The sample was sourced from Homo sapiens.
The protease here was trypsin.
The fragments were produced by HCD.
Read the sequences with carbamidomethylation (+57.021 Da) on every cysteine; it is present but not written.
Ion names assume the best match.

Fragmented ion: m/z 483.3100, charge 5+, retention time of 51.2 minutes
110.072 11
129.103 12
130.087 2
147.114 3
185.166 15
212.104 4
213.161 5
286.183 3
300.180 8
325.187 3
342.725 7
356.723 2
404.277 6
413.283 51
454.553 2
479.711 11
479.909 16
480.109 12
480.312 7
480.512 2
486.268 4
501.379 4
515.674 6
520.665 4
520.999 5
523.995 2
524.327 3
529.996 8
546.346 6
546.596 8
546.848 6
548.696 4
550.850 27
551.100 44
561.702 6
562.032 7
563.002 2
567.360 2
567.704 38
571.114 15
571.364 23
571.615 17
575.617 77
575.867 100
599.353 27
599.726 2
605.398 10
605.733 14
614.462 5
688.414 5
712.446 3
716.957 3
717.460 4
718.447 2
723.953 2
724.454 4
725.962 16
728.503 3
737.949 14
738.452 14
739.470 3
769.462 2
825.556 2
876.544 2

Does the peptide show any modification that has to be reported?
The answer is no.

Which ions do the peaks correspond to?
Imm-H at 110.072, y1-18 at 129.103, y1-17 at 130.087, y1 at 147.114, a2 at 185.166, b2 at 213.161, b5^2 at 300.180, internal PNI at 325.187, b6^2 at 356.723, y7^2 at 413.283, parent-18^5 at 479.711, parent-17^5 at 479.909, parent-17^5+i at 480.109, parent-17^5+2i at 480.312, parent-17^5+3i at 480.512, internal VRTE at 486.268, y4 at 501.379, y13^3 at 515.674, b14^3 at 529.996, y14^3 at 548.696, y15^3 at 567.704, b5 at 599.353, y16^3 at 605.398, y16^3+i at 605.733, y5 at 614.462, b13-18^2 at 716.957, b13-18^2+i at 717.460, b19^3 at 718.447, b13^2 at 725.962, y6 at 728.503, b7 at 769.462, y7 at 825.556

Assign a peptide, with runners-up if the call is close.
IVRTEIGVLLRLSHPNIIKLK (0.99)

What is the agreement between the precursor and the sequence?
Referenced to the computed m/z of 483.3094, the error is +1.3 ppm.

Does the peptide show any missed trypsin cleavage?
Count: 3. Location: after R3, R11 and K19.

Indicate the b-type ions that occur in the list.
b2, b5, b6, b7, b13, b14 and b19.